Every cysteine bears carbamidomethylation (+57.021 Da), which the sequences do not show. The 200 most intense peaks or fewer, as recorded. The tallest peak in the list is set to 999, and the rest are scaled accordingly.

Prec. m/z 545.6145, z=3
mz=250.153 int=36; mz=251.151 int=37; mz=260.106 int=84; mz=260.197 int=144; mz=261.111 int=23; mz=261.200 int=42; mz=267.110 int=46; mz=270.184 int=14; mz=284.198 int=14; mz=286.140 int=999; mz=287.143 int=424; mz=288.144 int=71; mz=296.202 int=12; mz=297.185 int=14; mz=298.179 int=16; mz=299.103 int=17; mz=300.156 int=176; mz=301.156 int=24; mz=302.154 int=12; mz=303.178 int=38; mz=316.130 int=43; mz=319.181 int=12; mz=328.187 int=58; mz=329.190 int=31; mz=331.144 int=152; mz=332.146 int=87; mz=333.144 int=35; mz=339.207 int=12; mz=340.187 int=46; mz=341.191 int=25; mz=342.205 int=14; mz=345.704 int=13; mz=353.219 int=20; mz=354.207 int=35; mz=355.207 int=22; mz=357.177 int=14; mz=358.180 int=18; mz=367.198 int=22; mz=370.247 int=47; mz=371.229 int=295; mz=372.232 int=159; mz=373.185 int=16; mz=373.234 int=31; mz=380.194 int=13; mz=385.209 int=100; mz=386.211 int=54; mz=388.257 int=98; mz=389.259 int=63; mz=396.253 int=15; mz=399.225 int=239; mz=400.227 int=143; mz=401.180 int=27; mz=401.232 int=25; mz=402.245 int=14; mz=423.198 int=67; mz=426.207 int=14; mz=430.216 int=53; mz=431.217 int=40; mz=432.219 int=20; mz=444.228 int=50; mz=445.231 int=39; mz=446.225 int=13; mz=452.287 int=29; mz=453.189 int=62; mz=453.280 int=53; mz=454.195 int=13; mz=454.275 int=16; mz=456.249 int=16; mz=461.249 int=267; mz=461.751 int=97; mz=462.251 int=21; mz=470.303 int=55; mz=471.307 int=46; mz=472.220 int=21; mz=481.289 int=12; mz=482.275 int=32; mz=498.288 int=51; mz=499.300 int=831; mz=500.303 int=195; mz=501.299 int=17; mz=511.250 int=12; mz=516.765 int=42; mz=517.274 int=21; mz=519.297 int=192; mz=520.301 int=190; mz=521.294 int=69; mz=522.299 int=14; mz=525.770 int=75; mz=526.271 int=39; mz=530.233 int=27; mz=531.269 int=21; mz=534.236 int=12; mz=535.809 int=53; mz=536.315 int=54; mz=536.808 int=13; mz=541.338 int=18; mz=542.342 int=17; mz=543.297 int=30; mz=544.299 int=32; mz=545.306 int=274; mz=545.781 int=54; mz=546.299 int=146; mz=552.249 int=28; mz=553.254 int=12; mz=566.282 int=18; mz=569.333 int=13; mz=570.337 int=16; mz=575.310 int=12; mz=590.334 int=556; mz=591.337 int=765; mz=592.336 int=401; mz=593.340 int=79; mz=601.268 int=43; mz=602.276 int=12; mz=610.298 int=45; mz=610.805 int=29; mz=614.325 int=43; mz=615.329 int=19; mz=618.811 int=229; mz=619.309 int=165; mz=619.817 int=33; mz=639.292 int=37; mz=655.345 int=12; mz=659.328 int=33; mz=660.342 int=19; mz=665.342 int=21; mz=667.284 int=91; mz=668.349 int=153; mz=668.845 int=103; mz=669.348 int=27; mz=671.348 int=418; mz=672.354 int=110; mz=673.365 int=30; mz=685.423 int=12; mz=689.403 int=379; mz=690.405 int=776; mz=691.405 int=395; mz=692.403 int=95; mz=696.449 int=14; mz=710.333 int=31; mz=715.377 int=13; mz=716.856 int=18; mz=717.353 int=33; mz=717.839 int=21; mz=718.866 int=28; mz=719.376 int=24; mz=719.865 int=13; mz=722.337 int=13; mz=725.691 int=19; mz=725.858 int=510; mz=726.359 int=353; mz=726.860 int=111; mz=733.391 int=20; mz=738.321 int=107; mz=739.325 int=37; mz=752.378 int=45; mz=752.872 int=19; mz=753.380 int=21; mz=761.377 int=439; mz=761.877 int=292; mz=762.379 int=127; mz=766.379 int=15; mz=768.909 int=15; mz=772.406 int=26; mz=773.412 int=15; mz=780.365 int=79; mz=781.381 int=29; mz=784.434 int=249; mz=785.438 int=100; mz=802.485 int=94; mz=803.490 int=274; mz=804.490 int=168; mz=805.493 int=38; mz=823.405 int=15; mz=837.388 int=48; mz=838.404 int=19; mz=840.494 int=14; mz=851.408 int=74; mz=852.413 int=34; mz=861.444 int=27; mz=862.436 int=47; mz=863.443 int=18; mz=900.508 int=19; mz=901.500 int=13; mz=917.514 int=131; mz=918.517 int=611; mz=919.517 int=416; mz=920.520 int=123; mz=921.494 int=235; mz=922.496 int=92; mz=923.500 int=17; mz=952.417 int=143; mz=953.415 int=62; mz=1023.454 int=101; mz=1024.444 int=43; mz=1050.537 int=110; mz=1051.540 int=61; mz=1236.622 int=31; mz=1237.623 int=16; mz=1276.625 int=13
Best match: LADVWEHLGDPVQR
Confidence in the match: 99%
Formula: C73H111N21O22
Error: +0.3 ppm
Matched intensity: 46%
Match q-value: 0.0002
Species: Myxococcus xanthus
Observed mass: 1633.822 Da
Termini: one end was not made by the enzyme
Order not shown by the fragments: Q13-R14
Marked peaks:
- y4++, 250.153
- internal ADV, 286.140
- internal ADV M+1, 287.143
- internal ADV M+2, 288.144
- b3, 300.156
- b3 M+1, 301.156
- y2, 303.178
- a4, 371.229
- a4 M+1, 372.232
- a4 M+2, 373.234
- internal EHL, 380.194
- b4, 399.225
- internal DVW, 401.180
- y3, 402.245
- internal HLGD, 423.198
- b7++, 426.207
- internal WEH, 453.189
- internal WEH M+1, 454.195
- y8++, 461.249
- y8++ M+1, 461.751
- y8++ M+2, 462.251
- internal ADVW, 472.220
- y4-H2O, 481.289
- y4-NH3, 482.275
- y4, 499.300
- y4 M+1, 500.303
- y9-H2O++, 516.765
- y9++, 525.770
- y9++ M+1, 526.271
- y10-NH3++, 610.298
- y10-NH3++ M+1, 610.805
- y5, 614.325
- y5 M+1, 615.329
- y10++, 618.811
- y10++ M+1, 619.309
- y10++ M+2, 619.817
- y11++, 668.349
- y11++ M+1, 668.845
- y11++ M+2, 669.348
- y6, 671.348
- y6 M+1, 672.354
- y12-H2O++, 716.856
- y12++, 725.858
- y12++ M+1, 726.359
- y12++ M+2, 726.860
- y13-H2O++, 752.378
- y13++, 761.377
- y13++ M+1, 761.877
- y13++ M+2, 762.379
- y7, 784.434
- y7 M+1, 785.438
- a7, 823.405
- b7, 851.408
- b7 M+1, 852.413
- y8, 921.494
- y8 M+1, 922.496
- y8 M+2, 923.500
- y9, 1050.537
- y9 M+1, 1051.540
- y10, 1236.622
- y10 M+1, 1237.623

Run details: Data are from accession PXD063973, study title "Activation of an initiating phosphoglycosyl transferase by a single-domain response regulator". The sample comes from Myxococcus xanthus DK 1622. Recorded for this sample: strain: DK1622 background; material: cells. Protein digestion was performed with trypsin. Setup: Orbitrap Exploris 480, HCD.